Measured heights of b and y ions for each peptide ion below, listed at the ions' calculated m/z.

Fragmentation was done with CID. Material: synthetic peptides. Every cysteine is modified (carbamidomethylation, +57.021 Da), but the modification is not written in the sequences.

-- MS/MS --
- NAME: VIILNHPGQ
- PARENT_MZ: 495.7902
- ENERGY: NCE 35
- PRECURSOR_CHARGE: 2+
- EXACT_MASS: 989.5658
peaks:
picco 213.160: 27.0 (b2+)
picco 301.151: 10.0 (y3+)
picco 326.244: 18.0 (b3+)
picco 389.714: 33.0 (y7++)
picco 394.245: 7.0 (b7++)
picco 422.756: 4.0 (b8++)
picco 438.210: 8.0 (y4+)
picco 439.328: 20.0 (b4+)
picco 446.256: 6.0 (y8++)
picco 552.253: 28.0 (y5+)
picco 553.371: 9.0 (b5+)
picco 665.337: 37.0 (y6+)
picco 690.430: 9.0 (b6+)
picco 778.421: 100.0 (y7+)
picco 844.504: 2.0 (b8+)
picco 891.505: 2.0 (y8+)

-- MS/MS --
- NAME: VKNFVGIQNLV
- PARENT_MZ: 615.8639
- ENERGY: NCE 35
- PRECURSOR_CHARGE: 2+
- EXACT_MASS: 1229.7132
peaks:
picco 228.171: 7.0 (b2+)
picco 231.170: 3.0 (y2+)
picco 342.214: 3.0 (b3+)
picco 345.213: 4.0 (y3+)
picco 443.761: 2.0 (b8++)
picco 473.272: 37.0 (y4+)
picco 489.282: 13.0 (b4+)
picco 500.782: 10.0 (b9++)
picco 557.324: 63.0 (b10++)
picco 566.330: 13.0 (y10++)
picco 586.356: 9.0 (y5+)
picco 588.350: 100.0 (b5+)
picco 643.377: 22.0 (y6+)
picco 645.372: 6.0 (b6+)
picco 742.446: 16.0 (y7+)
picco 758.456: 69.0 (b7+)
picco 886.515: 16.0 (b8+)
picco 889.514: 3.0 (y8+)
picco 1000.557: 8.0 (b9+)
picco 1003.557: 11.0 (y9+)
picco 1113.641: 2.0 (b10+)

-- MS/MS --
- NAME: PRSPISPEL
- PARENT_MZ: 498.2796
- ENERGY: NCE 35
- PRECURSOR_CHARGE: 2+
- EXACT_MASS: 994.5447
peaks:
picco 254.161: 6.0 (b2+)
picco 261.145: 2.0 (y2+)
picco 341.193: 4.0 (b3+)
picco 358.197: 75.0 (y3+)
picco 368.211: 14.0 (b7++)
picco 432.732: 95.0 (b8++)
picco 445.229: 30.0 (y4+)
picco 551.330: 43.0 (b5+)
picco 638.362: 100.0 (b6+)
picco 655.366: 2.0 (y6+)
picco 742.398: 5.0 (y7+)
picco 864.457: 13.0 (b8+)

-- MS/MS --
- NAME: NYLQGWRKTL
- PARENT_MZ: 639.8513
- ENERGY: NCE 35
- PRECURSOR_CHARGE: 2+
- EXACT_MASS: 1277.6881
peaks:
picco 233.150: 13.5 (y2+)
picco 278.114: 37.5 (b2+)
picco 361.245: 7.3 (y3+)
picco 391.198: 63.5 (b3+)
picco 444.756: 7.3 (y7++)
picco 459.733: 2.1 (b7++)
picco 501.298: 57.3 (y8++)
picco 517.346: 29.2 (y4+)
picco 519.256: 5.2 (b4+)
picco 523.780: 11.5 (b8++)
picco 574.304: 84.4 (b9++)
picco 576.278: 6.2 (b5+)
picco 582.830: 21.9 (y9++)
picco 703.425: 15.6 (y5+)
picco 760.446: 100.0 (y6+)
picco 762.357: 4.2 (b6+)
picco 888.505: 87.5 (y7+)
picco 918.458: 17.7 (b7+)
picco 1001.589: 42.7 (y8+)
picco 1046.553: 22.9 (b8+)

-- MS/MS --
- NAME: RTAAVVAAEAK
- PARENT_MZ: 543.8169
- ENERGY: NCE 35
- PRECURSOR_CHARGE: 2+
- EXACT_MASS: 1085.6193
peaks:
picco 218.150: 28.0 (y2+)
picco 299.687: 5.0 (b6++)
picco 329.193: 10.0 (b3+)
picco 335.206: 17.0 (b7++)
picco 347.193: 3.0 (y3+)
picco 370.724: 13.0 (b8++)
picco 379.724: 5.0 (y8++)
picco 400.230: 3.0 (b4+)
picco 418.230: 6.0 (y4+)
picco 435.246: 4.0 (b9++)
picco 470.764: 5.0 (b10++)
picco 489.267: 11.0 (y5+)
picco 499.299: 30.0 (b5+)
picco 588.335: 4.0 (y6+)
picco 598.367: 22.0 (b6+)
picco 669.404: 28.0 (b7+)
picco 687.404: 2.0 (y7+)
picco 740.441: 29.0 (b8+)
picco 758.441: 2.0 (y8+)
picco 829.478: 2.0 (y9+)
picco 869.484: 100.0 (b9+)
picco 930.525: 8.0 (y10+)
picco 940.521: 34.0 (b10+)

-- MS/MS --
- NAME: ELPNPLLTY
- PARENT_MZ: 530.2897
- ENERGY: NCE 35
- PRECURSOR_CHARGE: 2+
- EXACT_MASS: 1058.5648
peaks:
picco 182.081: 48.8 (y1+)
picco 243.134: 7.1 (b2+)
picco 283.129: 89.3 (y2+)
picco 340.187: 2.4 (b3+)
picco 396.213: 42.9 (y3+)
picco 454.230: 11.9 (b4+)
picco 509.297: 46.4 (y4+)
picco 551.282: 3.6 (b5+)
picco 606.350: 36.9 (y5+)
picco 664.366: 34.5 (b6+)
picco 777.451: 100.0 (b7+)
picco 817.445: 8.3 (y7+)
picco 878.498: 67.8 (b8+)